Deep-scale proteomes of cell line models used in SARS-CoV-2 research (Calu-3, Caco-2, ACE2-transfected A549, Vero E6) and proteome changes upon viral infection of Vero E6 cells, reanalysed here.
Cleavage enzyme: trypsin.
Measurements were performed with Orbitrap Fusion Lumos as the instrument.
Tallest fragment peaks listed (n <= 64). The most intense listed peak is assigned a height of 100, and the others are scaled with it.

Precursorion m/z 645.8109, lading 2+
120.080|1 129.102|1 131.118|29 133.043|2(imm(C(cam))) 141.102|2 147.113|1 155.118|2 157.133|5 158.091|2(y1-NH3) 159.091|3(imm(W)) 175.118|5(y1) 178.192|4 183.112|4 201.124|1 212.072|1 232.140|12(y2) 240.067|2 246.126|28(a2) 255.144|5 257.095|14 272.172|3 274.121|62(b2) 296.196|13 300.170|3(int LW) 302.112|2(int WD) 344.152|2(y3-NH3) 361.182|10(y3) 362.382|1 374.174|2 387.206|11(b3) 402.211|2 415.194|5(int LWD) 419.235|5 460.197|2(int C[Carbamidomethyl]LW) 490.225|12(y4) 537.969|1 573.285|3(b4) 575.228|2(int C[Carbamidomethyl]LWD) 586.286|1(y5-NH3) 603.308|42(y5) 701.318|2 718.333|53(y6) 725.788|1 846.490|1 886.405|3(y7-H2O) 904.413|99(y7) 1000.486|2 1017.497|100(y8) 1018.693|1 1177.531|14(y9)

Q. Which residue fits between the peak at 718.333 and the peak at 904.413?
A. That is a gap of 186.080, so it matches tryptophan (W) (residue mass 186.079).

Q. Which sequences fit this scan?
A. LC[Carbamidomethyl]LWDLEEGR
Chance of being right: 99%
Alternatives: none close

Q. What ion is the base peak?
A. Ion y8 is the peak at m/z 1017.497: the last 8 residues (LWDLEEGR), charge 1+.

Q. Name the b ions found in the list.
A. b2, b3 and b4.

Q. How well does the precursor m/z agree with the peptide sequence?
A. The error is -0.1 ppm, given a calculated m/z of 645.8110.